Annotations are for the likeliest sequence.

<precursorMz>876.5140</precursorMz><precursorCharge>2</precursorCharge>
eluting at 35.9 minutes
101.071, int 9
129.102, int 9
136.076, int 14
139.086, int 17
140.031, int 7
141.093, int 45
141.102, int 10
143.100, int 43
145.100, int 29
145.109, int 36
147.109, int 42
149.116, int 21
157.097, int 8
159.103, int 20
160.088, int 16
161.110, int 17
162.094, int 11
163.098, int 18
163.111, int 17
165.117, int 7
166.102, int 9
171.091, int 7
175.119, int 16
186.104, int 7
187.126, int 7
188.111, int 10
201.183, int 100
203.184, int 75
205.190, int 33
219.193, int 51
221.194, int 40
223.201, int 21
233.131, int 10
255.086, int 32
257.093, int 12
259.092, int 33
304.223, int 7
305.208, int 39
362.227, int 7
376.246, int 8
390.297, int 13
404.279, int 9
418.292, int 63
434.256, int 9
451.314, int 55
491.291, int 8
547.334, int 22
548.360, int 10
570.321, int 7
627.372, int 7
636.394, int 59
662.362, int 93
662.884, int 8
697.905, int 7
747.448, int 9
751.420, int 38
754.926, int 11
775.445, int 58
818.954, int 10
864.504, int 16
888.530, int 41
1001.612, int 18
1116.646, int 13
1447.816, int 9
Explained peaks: 451.314 y1, 636.394 y3, 751.420 y4, 864.504 y5, 418.292 b1, 547.334 b2, 662.362 b3, 775.445 b4, 888.530 b5, 1001.612 b6, 1116.646 b7, 390.297 a1, 747.448 a4, 101.071 imm. Q
Proposed sequence: [+304.2054]-LEDLILN[+0.9840]GQK[+304.2054]
Match confidence: high
Lower-ranked matches: [+304.2054]-LEDLIIN[+0.9840]GQK[+304.2054] (very low)
Modified residues: an iTRAQ 8-plex tag on the N-terminus, deamidation on N7 and an iTRAQ 8-plex tag on K10
Formula: C64[13C]14H134N18[15N]2O24
Share of listed intensity explained: 33%
Backbone bonds with an ion: 8 of 9
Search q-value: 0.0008
Observed mass: 1751.013 Da

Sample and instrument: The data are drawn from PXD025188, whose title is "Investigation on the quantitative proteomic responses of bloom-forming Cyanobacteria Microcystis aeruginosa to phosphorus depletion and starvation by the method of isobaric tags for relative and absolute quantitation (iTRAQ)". Sample organism: Microcystis aeruginosa. Digestion of the proteins employed trypsin. Instrument and fragmentation method: Q Exactive HF, HCD.